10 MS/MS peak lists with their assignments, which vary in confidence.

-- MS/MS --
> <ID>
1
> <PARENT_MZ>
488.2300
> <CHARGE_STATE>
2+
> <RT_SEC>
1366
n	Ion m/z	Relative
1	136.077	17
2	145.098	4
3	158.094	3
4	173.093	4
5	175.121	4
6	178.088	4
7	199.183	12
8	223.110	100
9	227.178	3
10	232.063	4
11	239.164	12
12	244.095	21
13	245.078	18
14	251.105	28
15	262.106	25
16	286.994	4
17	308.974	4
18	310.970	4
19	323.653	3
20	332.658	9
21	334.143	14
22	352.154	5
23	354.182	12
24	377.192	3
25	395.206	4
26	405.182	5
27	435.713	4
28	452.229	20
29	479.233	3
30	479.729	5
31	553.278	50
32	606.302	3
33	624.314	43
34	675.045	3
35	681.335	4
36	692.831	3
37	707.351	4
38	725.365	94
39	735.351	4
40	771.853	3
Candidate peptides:
- SYTATGYGR (prob. 90%)
PTMs: none | Calculated mass: 974.4458 Da | Protein's organism: Homo sapiens
Explained peaks:
a2+	223.110
y7+	725.365
y5+	553.278
y6+	624.314
b2+	251.105
y4+	452.229
Y immonium	136.077
b3-H2O+	334.143
y7-H2O++	354.182
b3+	352.154
b4-H2O+	405.182
y1+	175.121
y3+	395.206
int. TA	173.093
y7-H2O+	707.351
y8-H2O++	435.713
int. TA-CO	145.098
p-H2O++	479.233
y6-H2O+	606.302
y1-NH3+	158.094

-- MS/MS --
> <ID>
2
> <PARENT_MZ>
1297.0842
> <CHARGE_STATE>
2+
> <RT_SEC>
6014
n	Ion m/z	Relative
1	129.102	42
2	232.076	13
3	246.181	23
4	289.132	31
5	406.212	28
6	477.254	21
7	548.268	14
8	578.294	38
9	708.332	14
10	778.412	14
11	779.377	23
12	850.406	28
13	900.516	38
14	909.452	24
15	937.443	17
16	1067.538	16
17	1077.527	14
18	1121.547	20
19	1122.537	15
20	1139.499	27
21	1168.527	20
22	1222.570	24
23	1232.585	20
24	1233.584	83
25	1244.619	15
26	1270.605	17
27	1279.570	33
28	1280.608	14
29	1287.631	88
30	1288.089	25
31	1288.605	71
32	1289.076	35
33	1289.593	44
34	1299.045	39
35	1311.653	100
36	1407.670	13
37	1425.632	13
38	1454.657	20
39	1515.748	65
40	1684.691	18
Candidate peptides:
- KGGSYSQAASSDSAQGSDMSLTAC[Carbamidomethyl]KV (prob. 90%)
PTMs: carbamidomethylation on C24 | Calculated mass: 2592.1432 Da
Explained peaks:
y5+	578.294
b14-H2O+	1279.570
b9+	850.406
y3+	406.212
b12+	1139.499
p-H2O++	1288.089
y8+	909.452
y2+	246.181
b8+	779.377
y4+	477.254
y14+	1454.657
y11+	1168.527
b18+	1684.691
b10+	937.443
y7+	778.412
b7+	708.332
b15+	1425.632

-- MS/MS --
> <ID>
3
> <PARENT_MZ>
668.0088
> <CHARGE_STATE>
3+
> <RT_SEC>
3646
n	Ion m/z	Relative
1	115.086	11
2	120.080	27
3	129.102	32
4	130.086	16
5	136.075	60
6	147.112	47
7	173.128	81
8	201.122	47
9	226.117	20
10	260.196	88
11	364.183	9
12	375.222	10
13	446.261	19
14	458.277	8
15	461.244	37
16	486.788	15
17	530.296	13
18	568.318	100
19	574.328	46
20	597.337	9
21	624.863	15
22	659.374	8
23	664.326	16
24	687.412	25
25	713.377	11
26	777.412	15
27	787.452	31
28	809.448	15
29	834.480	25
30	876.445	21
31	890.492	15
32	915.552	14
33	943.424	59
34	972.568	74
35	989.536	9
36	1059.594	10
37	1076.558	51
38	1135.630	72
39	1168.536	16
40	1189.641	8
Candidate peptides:
- C[Carbamidomethyl]QSYKSLYGKDLIADLK (prob. 99%)
PTMs: carbamidomethylation on C1 | Calculated mass: 2001.0241 Da | Protein's organism: Homo sapiens
Explained peaks:
y10++	568.318
y2+	260.196
int. SL-CO	173.128
y9+	972.568
y10+	1135.630
Y immonium	136.075
y1+	147.112
int. SL	201.122
y1-H2O+	129.102
y7+	787.452
y4+	446.261
y1-NH3+	130.086
y11++	624.863
y9++	486.788
y8+	915.552
y3+	375.222
int. SLY	364.183
y12-H2O++	659.374
y8++	458.277

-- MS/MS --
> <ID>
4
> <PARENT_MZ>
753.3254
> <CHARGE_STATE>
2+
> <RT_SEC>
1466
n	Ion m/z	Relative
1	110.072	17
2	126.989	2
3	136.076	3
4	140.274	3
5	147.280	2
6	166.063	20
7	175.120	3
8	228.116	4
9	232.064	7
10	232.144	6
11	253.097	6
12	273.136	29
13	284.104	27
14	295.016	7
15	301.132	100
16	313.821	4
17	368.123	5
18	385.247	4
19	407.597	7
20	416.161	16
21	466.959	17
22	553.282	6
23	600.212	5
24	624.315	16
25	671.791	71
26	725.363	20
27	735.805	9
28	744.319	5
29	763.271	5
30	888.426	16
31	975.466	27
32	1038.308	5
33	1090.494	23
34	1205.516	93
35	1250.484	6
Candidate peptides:
- YHDDSYTATGYGR (prob. 99%)
PTMs: none | Calculated mass: 1504.6219 Da | Protein's organism: Homo sapiens
Explained peaks:
b2+	301.132
y11+	1205.516
y12++	671.791
a2+	273.136
y9+	975.466
y10+	1090.494
y7+	725.363
H immonium	110.072
y8+	888.426
b3+	416.161
y6+	624.315
y5+	553.282
int. HD	253.097
y2+	232.144
p-H2O++	744.319
b6-H2O+	763.271
b5-H2O+	600.212
int. HDD	368.123
Y immonium	136.076
y1+	175.120

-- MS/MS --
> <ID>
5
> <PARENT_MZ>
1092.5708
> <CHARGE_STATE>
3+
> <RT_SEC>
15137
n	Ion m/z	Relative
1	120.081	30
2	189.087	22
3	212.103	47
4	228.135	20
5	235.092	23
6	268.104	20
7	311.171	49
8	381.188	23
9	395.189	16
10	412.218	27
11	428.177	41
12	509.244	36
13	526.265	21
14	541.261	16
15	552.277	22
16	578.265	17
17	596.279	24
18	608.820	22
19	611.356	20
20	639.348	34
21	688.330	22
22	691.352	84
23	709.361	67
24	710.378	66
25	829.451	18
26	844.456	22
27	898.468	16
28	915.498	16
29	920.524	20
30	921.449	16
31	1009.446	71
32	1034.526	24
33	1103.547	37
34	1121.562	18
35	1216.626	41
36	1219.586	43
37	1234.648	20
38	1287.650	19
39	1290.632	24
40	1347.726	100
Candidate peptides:
- [Carbamyl]-SHIQSLPDLSLLPNVTGGLAPLPSAGDLFSTD (prob. 90%)
PTMs: carbamylation on the N-terminus | Calculated mass: 3274.6721 Da | Protein's organism: Homo sapiens
Explained peaks:
b12+	1347.726
b6-H2O+	691.352
y10+	1009.446
b6+	709.361
int. PNV	311.171
int. PN	212.103
y12+	1219.586
b11-H2O+	1216.626
int. PSAGD	428.177
b10-H2O+	1103.547
b4+	509.244
F immonium	120.081
int. PNVT	412.218
b9+	1034.526
y13+	1290.632
b5+	596.279
b3+	381.188
y2+	235.092
int. ST	189.087
b10-H2O++	552.277
b11-H2O++	608.820
int. PNVTGG	526.265
b11+	1234.648
int. GGL	228.135
b2+	268.104
b15++	829.451
b10+	1121.562
b5-H2O+	578.265
int. PSAGDL	541.261
b8+	921.449

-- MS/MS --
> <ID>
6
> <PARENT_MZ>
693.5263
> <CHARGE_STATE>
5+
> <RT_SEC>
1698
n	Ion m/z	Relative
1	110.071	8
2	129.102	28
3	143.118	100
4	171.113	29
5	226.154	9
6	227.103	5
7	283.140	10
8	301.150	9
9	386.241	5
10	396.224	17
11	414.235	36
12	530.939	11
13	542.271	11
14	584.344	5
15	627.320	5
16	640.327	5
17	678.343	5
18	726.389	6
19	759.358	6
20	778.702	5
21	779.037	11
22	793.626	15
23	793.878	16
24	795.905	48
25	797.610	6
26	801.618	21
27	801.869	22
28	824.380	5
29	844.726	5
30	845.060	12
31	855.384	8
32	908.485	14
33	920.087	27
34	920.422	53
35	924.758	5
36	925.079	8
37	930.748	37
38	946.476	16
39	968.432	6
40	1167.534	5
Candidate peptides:
- [Carbamyl]-AVDSGNDVTDIADDGC[Carbamidomethyl]PKPPEIAHGYVEHSVR (prob. 90%)
PTMs: carbamylation on the N-terminus and carbamidomethylation on C16 | Calculated mass: 3462.5746 Da | Protein's organism: Homo sapiens
Explained peaks:
y14++	795.905
y8+	946.476
y16++	908.485
y21+++ M+1	779.037
y9++	542.271
y14+++	530.939
a3+	301.150
H immonium	110.071
y6+	726.389
y21+++	778.702
y18+++	678.343
y5+	627.320

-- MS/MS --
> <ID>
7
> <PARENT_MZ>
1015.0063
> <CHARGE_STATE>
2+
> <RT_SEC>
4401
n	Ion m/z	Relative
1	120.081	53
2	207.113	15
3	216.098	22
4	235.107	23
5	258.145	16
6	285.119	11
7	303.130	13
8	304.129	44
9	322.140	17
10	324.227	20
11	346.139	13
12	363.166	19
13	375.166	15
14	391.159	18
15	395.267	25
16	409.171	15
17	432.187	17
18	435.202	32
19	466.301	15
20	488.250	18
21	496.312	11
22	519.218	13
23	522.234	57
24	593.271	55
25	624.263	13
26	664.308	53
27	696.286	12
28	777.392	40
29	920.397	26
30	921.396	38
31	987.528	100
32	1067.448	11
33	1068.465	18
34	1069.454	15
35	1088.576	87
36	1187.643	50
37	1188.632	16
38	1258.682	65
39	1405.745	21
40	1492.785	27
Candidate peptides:
- SSFSQSFAVTPILAASC[Carbamidomethyl]QK (prob. 99%)
PTMs: carbamidomethylation on C17 | Calculated mass: 2027.9986 Da | Protein's organism: Homo sapiens
Explained peaks:
y9+	987.528
y10+	1088.576
y12+	1258.682
y4+	522.234
y5+	593.271
F immonium	120.081
y6+	664.308
y11+	1187.643
b3-H2O+	304.129
y7+	777.392
y3+	435.202
y14+	1492.785
int. PILA	395.267
int. SF	235.107
int. SQ	216.098
y13+	1405.745
int. PIL	324.227
int. FSQ	363.166
b4-H2O+	391.159
b3+	322.140
y2-NH3+	258.145
b4+	409.171
int. PILAA	466.301
int. SF-CO	207.113
b6+	624.263
int. SQS	303.130
b5-H2O+	519.218
int. SQS-H2O	285.119

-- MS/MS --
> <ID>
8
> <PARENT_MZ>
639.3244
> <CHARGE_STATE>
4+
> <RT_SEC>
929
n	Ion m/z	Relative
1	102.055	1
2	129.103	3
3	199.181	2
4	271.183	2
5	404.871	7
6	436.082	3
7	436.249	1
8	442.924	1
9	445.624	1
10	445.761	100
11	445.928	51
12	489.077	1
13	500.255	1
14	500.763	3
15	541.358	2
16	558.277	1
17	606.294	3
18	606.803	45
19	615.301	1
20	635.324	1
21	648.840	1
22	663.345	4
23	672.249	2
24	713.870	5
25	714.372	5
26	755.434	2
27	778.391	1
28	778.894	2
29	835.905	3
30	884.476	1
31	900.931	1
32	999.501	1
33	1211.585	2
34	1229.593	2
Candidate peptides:
- LLKGDVEEDETIPDSEQDIRPR (prob. 90%)
PTMs: none | Calculated mass: 2553.2558 Da | Protein's organism: Homo sapiens
Explained peaks:
y10++	606.803
y10+++	404.871
y12++ M+1	714.372
y12++	713.870
y11++	663.345
y8++	500.763
b11-H2O++	606.294
y14++	835.905
b11-H2O+	1211.585
b11+	1229.593
y4+	541.358
int. PDSEQD	672.249
y4++	271.183
b7+	755.434
a2+	199.181
b11++	615.301
E immonium	102.055
b8+	884.476
y9++	558.277
y13++	778.391
b9+	999.501
b9++	500.255

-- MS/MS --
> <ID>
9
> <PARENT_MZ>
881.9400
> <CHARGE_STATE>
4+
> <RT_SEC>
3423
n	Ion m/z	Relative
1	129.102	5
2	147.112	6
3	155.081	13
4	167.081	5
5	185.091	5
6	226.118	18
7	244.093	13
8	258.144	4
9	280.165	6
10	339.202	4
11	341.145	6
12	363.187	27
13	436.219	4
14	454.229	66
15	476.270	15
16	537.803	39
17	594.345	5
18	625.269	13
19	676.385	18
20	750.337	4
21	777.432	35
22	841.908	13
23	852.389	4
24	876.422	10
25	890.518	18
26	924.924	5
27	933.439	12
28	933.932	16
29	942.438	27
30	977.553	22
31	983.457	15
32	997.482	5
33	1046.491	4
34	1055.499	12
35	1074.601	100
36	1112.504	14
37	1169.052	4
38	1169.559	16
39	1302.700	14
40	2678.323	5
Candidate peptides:
- DQPFHSSALEKEEALSNPGALDLPSLTSLLSEK as its M+1 isotope (prob. 50%)
- DQPFHSSALEKEEALSN[Deamidated]PGALDLPSLTSLLSEK (prob. 35%)
A deamidated peptide is hard to tell from a heavier isotope of the unmodified one.
Protein's organism: Homo sapiens
Explained peaks for the leading candidate:
y10+	1074.601
int. PGALD	454.229
y10++	537.803
y7+	777.432
y3+	363.187
b17++	942.438
y9+	977.553
int. QP	226.118
y8+	890.518
y6+	676.385
b17-NH3++	933.932
b22++ M+1	1169.559
b9+	983.457
y4+	476.270
b10+	1112.504
y12+	1302.700
b2+	244.093
int. PG	155.081
b15++	841.908
b5+	625.269
b17-H2O++	933.439
b16-H2O++	876.422
b3+	341.145
y1+	147.112
y1-H2O+	129.102
int. PS-H2O	167.081
int. PS	185.091
y11++	594.345
y2-H2O+	258.144
b20-NH3++	1046.491
b22++	1169.052
int. PGAL	339.202

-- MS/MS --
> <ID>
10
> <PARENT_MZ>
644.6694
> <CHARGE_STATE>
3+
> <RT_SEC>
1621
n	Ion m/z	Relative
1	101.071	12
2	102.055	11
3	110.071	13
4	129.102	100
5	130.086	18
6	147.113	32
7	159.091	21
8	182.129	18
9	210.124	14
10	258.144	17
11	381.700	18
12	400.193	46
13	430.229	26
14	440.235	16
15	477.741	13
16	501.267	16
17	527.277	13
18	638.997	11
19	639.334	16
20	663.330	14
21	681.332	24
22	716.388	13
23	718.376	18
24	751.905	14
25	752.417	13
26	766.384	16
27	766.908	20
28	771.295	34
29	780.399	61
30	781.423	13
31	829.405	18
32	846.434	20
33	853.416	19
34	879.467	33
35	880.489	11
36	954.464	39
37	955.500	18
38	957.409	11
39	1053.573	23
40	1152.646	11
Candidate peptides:
- RQDPPSVVVTSHQAPGEK (prob. 99%)
PTMs: none | Calculated mass: 1930.9861 Da | Protein's organism: Homo sapiens
Explained peaks:
y1-H2O+	129.102
b7+	780.399
b3+	400.193
y9+	954.464
b8+	879.467
y1+	147.113
y4+	430.229
b6+	681.332
y15++	766.908
y8+	853.416
y1-NH3+	130.086
b7-H2O++	381.700
y14++	718.376
y2-H2O+	258.144
y5+	501.267
y7+	766.384
b8++	440.235
p-NH3+++ M+1	639.334
H immonium	110.071
y9++	477.741
Q immonium	101.071
p-NH3+++	638.997
E immonium	102.055

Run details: Origin (species): Homo sapiens. Fragmentation = HCD.